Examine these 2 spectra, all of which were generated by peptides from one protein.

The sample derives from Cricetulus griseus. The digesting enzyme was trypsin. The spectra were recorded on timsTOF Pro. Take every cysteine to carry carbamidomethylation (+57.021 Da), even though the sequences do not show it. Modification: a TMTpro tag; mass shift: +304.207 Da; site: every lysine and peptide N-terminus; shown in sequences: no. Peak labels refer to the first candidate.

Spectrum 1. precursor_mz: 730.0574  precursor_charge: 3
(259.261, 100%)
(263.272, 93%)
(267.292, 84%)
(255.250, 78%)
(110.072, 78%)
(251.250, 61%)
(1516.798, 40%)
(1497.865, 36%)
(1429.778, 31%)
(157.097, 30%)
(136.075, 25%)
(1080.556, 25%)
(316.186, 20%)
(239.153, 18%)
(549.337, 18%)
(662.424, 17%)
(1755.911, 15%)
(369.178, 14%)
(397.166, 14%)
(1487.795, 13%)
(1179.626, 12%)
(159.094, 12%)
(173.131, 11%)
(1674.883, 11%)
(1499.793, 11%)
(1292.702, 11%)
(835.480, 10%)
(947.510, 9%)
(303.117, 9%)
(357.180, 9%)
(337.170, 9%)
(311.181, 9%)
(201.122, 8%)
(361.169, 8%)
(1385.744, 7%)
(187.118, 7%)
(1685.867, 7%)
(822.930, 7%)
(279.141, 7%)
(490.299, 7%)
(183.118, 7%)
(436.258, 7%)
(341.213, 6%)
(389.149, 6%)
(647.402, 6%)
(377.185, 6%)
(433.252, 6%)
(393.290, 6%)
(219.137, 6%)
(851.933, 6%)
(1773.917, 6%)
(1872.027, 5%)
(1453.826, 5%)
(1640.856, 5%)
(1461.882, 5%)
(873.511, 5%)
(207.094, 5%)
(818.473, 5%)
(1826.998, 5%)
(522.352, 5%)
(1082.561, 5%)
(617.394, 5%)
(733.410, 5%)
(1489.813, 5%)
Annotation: 219.137 is y2; 316.186 is y3; 436.258 is b1; 549.337 is b2; 662.424 is b3; 1080.556 is b7; 1179.626 is b8; 1292.702 is b9; 1429.778 is b10; 1516.798 is b11; 851.933 is b12^2; 1773.917 is b13; 201.122 is y2-H2O; 818.473 is b5-H2O; 947.510 is b6-H2O; 1755.911 is b13-H2O; 110.072 is imm. H; 159.094 is imm. W
Leading candidate: MLISSEDVLHSWAVPSL, 99%

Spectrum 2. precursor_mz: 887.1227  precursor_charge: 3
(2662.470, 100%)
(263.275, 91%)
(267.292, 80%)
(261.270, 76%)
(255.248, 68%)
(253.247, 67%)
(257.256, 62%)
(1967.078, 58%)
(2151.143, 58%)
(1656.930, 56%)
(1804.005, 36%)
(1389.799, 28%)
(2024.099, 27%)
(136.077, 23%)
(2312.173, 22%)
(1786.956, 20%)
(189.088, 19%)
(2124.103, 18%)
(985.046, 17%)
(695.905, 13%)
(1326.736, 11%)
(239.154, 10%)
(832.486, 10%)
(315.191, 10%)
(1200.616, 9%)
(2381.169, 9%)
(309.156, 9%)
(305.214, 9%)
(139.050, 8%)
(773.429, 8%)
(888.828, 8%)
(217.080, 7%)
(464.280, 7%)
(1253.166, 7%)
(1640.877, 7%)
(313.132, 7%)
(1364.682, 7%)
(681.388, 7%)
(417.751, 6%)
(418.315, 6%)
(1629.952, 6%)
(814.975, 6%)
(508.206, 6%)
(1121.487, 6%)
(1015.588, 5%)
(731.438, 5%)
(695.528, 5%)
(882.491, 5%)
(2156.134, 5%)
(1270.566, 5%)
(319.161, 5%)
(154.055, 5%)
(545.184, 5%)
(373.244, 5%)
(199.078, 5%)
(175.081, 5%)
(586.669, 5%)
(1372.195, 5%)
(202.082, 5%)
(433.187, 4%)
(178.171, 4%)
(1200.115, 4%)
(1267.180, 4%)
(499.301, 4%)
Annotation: 508.206 is y4; 1270.566 is y11; 731.438 is b4; 832.486 is b5; 1389.799 is b10; 1656.930 is b13; 1804.005 is b14; 1967.078 is b15; 2024.099 is b16; 2312.173 is b18; 1200.115 is b19^2; 1015.588 is b7-NH3; 1786.956 is b14-NH3; 2381.169 is b19-H2O; 136.077 is imm. Y; 305.214 is whole tag; 1200.616 is b19^2 iso1
Leading candidate: LNQATISSNRPGLFYGQCSEI, 98%

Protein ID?
Cytochrome c oxidase subunit 2 (COX2, Q8WBA9).

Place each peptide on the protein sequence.
MLISSEDVLHSWAVPSL (152-168), LNQATISSNRPGLFYGQCSEI (179-199).

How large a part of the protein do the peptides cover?
The coverage comes to 38 of 227 residues, or 17%.